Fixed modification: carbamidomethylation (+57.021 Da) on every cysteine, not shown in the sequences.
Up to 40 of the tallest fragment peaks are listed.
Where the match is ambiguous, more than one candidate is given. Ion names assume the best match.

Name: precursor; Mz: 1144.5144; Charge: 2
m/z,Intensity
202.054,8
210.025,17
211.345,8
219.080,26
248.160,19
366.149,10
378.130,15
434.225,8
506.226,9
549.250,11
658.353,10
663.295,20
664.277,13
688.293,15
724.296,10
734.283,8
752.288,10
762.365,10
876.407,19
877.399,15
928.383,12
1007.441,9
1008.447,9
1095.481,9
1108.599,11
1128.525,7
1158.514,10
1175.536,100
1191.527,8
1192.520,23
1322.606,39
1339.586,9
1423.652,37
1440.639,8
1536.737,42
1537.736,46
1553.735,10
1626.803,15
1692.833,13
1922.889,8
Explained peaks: 248.160 is y2 +TK; 434.225 is y4 +AD; 549.250 is y5 +D; 663.295 is y6 +N; 762.365 is y7 +V; 876.407 is y8 +N; 1007.441 is y9 +M; 1175.536 is y11 +PA; 1322.606 is y12 +F; 1423.652 is y13 +T; 1536.737 is y14 +L; 1692.833 is y16 +GV; 1922.889 is y18 +N[Deamidated]D; 219.080 is b2 +AM[Oxidation]; 366.149 is b3 +F; 752.288 is b7; 1158.514 is y11-NH3; 688.293 is b7-CH4SO; 734.283 is b7-H2O; 1095.481 is b10-H2O; 724.296 is a7; 378.130 is int. FN[Deamidated]D; 1008.447 is y9 M+1; 1537.736 is y14 M+1
Possible peptides:
  AM[Oxidation]FN[Deamidated]DGVLTFPAMNVNDADTK: 95%
PTMs: oxidation on M2 and deamidation on N4 | Calculated monoisotopic mass: 2287.0137 Da | Mass error: +0.2 ppm | Matched intensity: 73% | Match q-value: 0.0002 | Order not shown by the fragments: A1-M2, N4-D5, G6-V7, P11-A12, A18-D19, T20-K21

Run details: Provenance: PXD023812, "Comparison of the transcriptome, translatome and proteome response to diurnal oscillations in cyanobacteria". Organism(s): Synechocystis sp. PCC 6803 substr. GT-I. Digested with trypsin. Instrument used: Q Exactive HF. Fragmentation used: HCD.